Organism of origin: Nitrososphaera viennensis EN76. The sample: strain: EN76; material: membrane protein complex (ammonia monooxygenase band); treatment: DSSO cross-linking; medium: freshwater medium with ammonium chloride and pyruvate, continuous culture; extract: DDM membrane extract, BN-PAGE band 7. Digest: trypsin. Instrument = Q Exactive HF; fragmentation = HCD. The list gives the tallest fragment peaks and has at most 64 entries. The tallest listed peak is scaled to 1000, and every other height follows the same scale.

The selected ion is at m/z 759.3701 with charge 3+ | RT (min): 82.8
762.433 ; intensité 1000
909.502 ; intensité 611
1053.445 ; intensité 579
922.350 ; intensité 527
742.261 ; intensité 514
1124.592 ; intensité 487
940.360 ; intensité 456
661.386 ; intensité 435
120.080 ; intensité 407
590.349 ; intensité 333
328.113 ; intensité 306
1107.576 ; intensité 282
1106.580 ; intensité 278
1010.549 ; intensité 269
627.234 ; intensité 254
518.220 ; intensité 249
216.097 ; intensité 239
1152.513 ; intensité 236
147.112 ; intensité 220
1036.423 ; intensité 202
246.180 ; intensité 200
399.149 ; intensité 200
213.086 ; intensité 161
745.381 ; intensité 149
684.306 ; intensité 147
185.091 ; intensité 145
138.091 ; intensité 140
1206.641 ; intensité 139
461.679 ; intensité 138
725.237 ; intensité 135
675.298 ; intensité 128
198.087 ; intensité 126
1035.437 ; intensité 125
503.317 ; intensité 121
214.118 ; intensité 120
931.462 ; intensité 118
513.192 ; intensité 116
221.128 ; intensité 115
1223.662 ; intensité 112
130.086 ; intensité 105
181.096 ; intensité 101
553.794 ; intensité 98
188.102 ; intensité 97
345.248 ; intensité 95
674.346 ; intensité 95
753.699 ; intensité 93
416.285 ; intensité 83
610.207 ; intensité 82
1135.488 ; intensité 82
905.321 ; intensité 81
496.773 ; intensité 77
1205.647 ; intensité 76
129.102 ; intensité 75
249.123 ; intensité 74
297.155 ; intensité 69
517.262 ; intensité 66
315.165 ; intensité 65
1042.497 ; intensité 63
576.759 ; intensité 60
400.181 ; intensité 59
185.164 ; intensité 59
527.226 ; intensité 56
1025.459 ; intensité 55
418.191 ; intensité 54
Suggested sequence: DPDANNDPTLVNTFTASSAVVK, likely; or PDDANNDPTLVNTFTASSAVVK, unlikely
Matched peaks, taking the likeliest candidate:
762.433: y8
909.502: y9
1053.445: b10
922.350: b9-H2O
742.261: b7
1124.592: y11
940.360: b9
661.386: y7
120.080: Imm-F
590.349: y6
328.113: b3
1107.576: y11-H2O isotope
1106.580: y11-H2O
1010.549: y10
627.234: b6
216.097: internal NT
1152.513: b11
147.112: y1
1036.423: b10-NH3
246.180: y2
399.149: b4
213.086: b2
185.091: a2
1206.641: y12-NH3
725.237: b7-NH3
198.087: internal NT-H2O
1035.437: b10-H2O
503.317: y5
214.118: internal VN
513.192: b5
221.128: internal TF-CO
1223.662: y12
130.086: y1-NH3
553.794: y11-H2O^2+
188.102: internal NT-CO
345.248: y3
753.699: precursor-NH3^3+
416.285: y4
610.207: b6-NH3
1135.488: b11-NH3
496.773: y10-H2O^2+
1205.647: y12-H2O
129.102: y1-H2O
249.123: internal TF
297.155: internal VNT-H2O
315.165: internal VNT